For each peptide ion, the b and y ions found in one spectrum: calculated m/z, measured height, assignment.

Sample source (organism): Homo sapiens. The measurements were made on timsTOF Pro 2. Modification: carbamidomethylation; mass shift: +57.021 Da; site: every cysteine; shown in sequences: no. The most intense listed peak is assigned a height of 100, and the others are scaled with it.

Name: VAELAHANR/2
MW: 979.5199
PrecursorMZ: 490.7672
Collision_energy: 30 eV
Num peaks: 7
300.155 100 b3
360.199 75 y3
497.258 35 y4
568.295 46 y5
621.336 74 b6
810.422 32 y7
881.459 57 y8

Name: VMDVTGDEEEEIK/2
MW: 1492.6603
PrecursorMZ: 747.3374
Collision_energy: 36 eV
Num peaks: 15
231.116 37 b2
260.197 65 y2
346.143 100 b3
389.239 40 y3
445.212 85 b4
518.282 69 y4
546.259 60 b5
603.281 66 b6
647.325 87 y5
891.394 19 y7
948.416 95 y8
976.393 18 b9
1049.463 19 y9
1148.532 16 y10
1263.559 50 y11

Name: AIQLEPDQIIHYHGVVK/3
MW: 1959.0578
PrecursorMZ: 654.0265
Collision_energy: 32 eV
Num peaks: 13
270.169 100 y5^2+
313.187 40 b3
420.230 45 y7^2+
426.271 81 b4
539.330 32 y5
654.857 14 y11^2+
702.393 43 y6
703.383 60 y12^2+
767.904 57 y13^2+
824.446 60 y14^2+
839.452 58 y7
888.476 34 y15^2+
952.536 61 y8

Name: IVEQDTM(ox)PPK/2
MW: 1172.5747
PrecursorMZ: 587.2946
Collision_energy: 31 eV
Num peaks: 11
244.166 35 y2
341.218 71 y3
342.202 13 b3
488.254 53 y4
585.288 12 b5
589.301 100 y5
704.328 13 y6
832.387 41 y7
833.371 36 b7
961.430 42 y8
1060.498 44 y9

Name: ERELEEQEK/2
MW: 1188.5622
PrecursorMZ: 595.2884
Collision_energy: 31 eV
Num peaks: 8
276.155 32 y2
404.214 48 y3
415.194 56 b3
528.278 85 b4
657.320 69 b5
786.363 58 b6
914.421 18 b7
1043.464 100 b8